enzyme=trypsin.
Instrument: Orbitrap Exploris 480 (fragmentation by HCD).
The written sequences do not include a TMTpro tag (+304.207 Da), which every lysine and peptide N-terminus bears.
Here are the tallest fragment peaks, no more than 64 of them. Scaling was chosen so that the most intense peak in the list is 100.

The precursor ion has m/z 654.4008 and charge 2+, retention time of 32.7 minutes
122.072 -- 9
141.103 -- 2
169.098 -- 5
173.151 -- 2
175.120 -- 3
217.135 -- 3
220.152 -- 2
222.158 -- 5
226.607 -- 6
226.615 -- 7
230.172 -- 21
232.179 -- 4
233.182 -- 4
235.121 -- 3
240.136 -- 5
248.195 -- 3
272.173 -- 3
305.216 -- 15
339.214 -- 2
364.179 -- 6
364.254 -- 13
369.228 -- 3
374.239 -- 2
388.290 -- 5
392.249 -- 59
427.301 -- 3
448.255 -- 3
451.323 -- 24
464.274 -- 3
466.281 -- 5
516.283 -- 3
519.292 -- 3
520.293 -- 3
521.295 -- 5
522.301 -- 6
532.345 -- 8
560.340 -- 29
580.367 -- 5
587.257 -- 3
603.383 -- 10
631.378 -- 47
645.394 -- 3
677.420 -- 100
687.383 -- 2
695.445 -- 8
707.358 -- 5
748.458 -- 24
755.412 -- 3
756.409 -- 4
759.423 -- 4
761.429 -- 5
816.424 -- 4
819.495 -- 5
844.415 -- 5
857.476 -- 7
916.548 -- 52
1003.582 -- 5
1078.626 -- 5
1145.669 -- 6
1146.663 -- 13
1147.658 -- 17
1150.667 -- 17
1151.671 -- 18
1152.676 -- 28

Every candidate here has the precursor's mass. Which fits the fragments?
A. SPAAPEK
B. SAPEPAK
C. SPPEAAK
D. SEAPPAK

Answer A: SPAAPEK.

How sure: 0.99
Interpreted peaks:
y1: 451.323
y2: 580.367
y3: 677.420
y4: 748.458
y5: 819.495
y6: 916.548
b1: 392.249
b3: 560.340
b4: 631.378
b6: 857.476
a1: 364.254
a3: 532.345
a4: 603.383
p-H2O++: 645.394
int PA-CO: 141.103
int PA: 169.098
int PAA: 240.136
cleaved tag: 305.216